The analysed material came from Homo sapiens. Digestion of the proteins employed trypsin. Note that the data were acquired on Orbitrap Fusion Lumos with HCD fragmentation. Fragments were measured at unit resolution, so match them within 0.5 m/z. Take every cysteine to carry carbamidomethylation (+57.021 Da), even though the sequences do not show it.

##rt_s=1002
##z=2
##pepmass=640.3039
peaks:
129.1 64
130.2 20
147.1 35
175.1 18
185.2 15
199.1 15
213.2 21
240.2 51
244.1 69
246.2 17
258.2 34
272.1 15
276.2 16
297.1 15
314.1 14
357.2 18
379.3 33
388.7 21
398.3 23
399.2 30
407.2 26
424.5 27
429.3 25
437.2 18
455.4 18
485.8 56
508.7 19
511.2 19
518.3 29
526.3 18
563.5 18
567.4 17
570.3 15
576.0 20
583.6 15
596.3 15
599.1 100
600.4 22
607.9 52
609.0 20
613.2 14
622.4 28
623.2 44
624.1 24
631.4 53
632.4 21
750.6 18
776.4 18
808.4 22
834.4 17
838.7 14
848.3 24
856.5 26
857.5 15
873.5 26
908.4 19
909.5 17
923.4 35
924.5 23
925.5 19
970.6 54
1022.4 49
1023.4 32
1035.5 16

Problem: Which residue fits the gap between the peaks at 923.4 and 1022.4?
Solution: With a residue mass of 99.1, valine (V) matches the gap of 99.0.

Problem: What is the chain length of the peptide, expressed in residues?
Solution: 11 residues in total.

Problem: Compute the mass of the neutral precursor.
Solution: With 1.00728 as the proton mass, (m/z − 1.00728) × 2 = 1278.593 Da.

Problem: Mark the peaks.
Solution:
ion	m/z
y1-H2O	129.1
y1	147.1
b2-H2O	240.2
b2	258.2
y2	276.2
b3	357.2
y3	407.2
b5-H2O	511.2
y10^2	576.0
b6	600.4
prec-H2O^2	631.4
y7	808.4
b8	873.5
y8	923.4
y8 13C	924.5
y9	1022.4
y9 13C	1023.4

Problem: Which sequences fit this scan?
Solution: EKVDGALCMEK [99%]

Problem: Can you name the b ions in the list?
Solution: b2, b3, b6 and b8.

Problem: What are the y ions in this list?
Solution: y1, y2, y3, y7, y8, y9 and y10.

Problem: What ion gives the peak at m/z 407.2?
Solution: You are looking at y3 at m/z 407.2, which corresponds to the last 3 residues (MEK), charge 1+.